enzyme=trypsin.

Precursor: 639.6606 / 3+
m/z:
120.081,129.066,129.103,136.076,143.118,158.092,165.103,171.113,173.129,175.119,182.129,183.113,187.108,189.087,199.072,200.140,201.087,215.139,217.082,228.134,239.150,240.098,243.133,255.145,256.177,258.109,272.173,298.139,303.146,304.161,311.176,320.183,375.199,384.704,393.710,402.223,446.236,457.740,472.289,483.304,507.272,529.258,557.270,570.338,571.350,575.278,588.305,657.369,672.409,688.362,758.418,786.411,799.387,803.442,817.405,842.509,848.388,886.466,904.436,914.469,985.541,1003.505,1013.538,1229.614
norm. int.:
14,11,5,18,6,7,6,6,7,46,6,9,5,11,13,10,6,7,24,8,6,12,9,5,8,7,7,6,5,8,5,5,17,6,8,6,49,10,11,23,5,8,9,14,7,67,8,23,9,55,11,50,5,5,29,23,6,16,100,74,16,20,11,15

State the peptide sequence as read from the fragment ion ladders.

The precursor has m/z 639.6606 and charge 3+, which gives a neutral mass of 1915.960 Da.

y series read C-terminus first; origin at water plus a proton (19.018):
y1 175.119: +156.101 = R
y2 304.161: +129.042 = E
y3 375.199: +71.038 = A
y4 446.236: +71.037 = A
y5 575.278: +129.042 = E
y6 688.362: +113.084 = L/I
y7 817.405: +129.043 = E
y8 904.436: +87.031 = S
y9 1003.505: +99.069 = V
The last y ion falls 913.46 short of MH+, which corresponds to an unresolved gap

Series: b; read from: N-terminus; start: a proton (1.007):
b2 256.177: +255.170 = a gap that could be R + V
b4 483.304: +227.127 = a gap that could be A + R, or L/I + N, or Q + V
b5 570.338: +87.034 = S
b6 657.369: +87.031 = S
b7 786.411: +129.042 = E
b8 914.469: +128.058 = Q
b9 1013.538: +99.069 = V
b11 1229.614: +216.076 = a gap that could be C + L/I, or D + T, or E + S

These steps get as far as [255.170][227.127]SSEQVSELEAAER, leaving the gaps open. Each L may be isoleucine.

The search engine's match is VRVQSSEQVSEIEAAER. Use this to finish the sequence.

Gap 255.170 -> VR (255.170)
Gap 227.127 -> VQ (227.127)
Total: 1915.960 Da calculated, 1915.960 Da from the precursor.

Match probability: 0.99
Assigned peaks: 904.436: y8, 914.469: b8, 575.278: y5, 688.362: y6, 786.411: b7, 446.236: y4, 175.119: y1, 817.405: y7, 217.082: int. SE, 483.304: b4, 657.369: b6, 1003.505: y9, 375.199: y3, 985.541: a9, 1229.614: b11, 570.338: b5, 120.081: b2-NH3^2, 199.072: int. SE-H2O, 240.098: int. EQ-H2O, 1013.538: b9, 189.087: int. SE-CO, 758.418: a7, 457.740: b8^2, 200.140: int. VQ-CO, 557.270: y5-H2O, 243.133: int. EI, 304.161: y2, 228.134: int. VQ, 393.710: b7^2, 256.177: b2, 258.109: int. EQ, 215.139: int. EI-CO, 158.092: y1-NH3, 239.150: b2-NH3, 384.704: b7-H2O^2, 201.087: int. EA, 320.183: b6-H2O^2, 507.272: b9^2, 187.108: int. VS